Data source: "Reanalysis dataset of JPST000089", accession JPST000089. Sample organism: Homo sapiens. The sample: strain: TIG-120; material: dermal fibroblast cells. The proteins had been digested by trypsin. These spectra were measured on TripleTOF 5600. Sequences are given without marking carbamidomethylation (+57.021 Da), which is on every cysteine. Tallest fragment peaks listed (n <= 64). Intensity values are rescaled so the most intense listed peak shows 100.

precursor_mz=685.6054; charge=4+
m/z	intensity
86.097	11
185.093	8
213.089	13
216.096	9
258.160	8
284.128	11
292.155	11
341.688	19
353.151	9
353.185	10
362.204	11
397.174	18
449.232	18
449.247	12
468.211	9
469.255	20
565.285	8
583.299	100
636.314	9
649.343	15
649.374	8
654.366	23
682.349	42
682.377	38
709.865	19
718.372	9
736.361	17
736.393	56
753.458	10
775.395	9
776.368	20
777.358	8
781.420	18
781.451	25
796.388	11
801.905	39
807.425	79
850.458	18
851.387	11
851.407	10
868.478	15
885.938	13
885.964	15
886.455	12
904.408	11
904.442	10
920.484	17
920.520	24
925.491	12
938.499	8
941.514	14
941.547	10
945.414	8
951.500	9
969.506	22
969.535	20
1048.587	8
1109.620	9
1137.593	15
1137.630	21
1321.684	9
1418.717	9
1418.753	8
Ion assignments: 86.10: Imm-L/I, 185.09: internal PS, 213.09: internal PD, 216.10: internal SQ, 258.16: b2, 284.13: internal PDA, 292.16: b5^2, 341.69: b6^2, 353.19: internal PAPS, 362.20: y3, 397.17: internal PSPD, 449.23: y4, 468.21: internal PSPDA, 469.26: b4, 565.29: b5-H2O, 583.30: b5, 649.34: y6, 654.37: a6, 682.38: b6, 709.87: b14^2, 718.37: y7-H2O, 736.39: y7, 781.42: b7, 801.91: y16^2, 807.43: y8, 850.46: b8-H2O, 851.41: b8-NH3, 868.48: b8, 885.94: y18^2, 920.52: y9, 941.51: a9, 951.50: b9-H2O, 969.51: b9, 1048.59: y10, 1109.62: a11, 1137.59: b11, 1321.68: b13, 1418.72: y14, 1418.75: b14
Peptide candidates: {"RTPNNVVSTPAPSPDASQLASSLSSQK": 0.99}
Mods: none
Molecular formula: C114H191N35O43
Explained intensity: 69%
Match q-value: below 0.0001
Protein: LIM domain only protein 7 (LMO7, Q8WWI1)
Residues: 948-974
Taxon: Homo sapiens
Neutral mass: 2738.392 Da
Residues whose order the peaks leave open: R1-T2, P3-N4, P10-A11, P12-S13, D15-S17, S22-L23, S25-K27